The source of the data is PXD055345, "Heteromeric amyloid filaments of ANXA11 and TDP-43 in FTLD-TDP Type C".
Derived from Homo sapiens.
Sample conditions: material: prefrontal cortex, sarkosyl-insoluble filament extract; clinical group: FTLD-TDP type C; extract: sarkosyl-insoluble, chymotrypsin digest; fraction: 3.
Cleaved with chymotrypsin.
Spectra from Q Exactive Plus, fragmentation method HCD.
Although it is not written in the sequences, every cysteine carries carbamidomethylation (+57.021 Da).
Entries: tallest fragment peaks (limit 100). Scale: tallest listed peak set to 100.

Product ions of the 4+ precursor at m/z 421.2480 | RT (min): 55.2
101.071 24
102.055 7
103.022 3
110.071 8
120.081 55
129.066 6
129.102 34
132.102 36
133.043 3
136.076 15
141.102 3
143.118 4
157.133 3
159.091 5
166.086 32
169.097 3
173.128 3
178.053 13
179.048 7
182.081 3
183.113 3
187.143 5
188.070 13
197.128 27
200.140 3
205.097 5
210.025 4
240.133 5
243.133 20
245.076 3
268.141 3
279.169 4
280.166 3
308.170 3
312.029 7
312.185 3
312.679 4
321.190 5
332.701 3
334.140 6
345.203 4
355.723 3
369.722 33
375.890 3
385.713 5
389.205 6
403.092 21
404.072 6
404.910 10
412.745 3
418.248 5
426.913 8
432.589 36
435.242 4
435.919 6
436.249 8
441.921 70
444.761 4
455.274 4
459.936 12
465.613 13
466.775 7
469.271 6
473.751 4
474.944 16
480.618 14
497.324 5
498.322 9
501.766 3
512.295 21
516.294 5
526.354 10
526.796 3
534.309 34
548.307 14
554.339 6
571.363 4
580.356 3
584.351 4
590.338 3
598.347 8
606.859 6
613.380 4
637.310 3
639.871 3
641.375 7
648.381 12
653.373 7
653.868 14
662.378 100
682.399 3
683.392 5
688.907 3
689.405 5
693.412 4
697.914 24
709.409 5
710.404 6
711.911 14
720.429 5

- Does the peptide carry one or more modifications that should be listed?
  Negative.

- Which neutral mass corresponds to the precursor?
  The neutral mass is 1680.963 Da, from (m/z − 1.00728) × 4.

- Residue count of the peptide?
  A total of 14 residues.

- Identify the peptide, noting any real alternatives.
  QRLKDEVVRAQVQL - 0.99

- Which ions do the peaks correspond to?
  132.102 y1 +L | 641.375 b5 | 321.190 b5++ | 385.713 b6++ +E | 435.242 b7++ +V | 598.347 b10++ +VRA | 662.378 b11++ +Q | 441.921 b11+++ | 711.911 b12++ +V | 474.944 b12+++ | 243.133 y2-NH3 | 512.295 y9-H2O++ | 268.141 b2-NH3 | 312.185 b5-H2O++ | 312.679 b5-NH3++ | 653.373 b11-H2O++ | 653.868 b11-NH3++ | 101.071 a1 | 613.380 a5 | 455.274 internal VRAQ | 102.055 E immonium

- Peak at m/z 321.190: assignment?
  At m/z 321.190 the ion is b5++, which denotes the first 5 residues (QRLKD), charge 2+.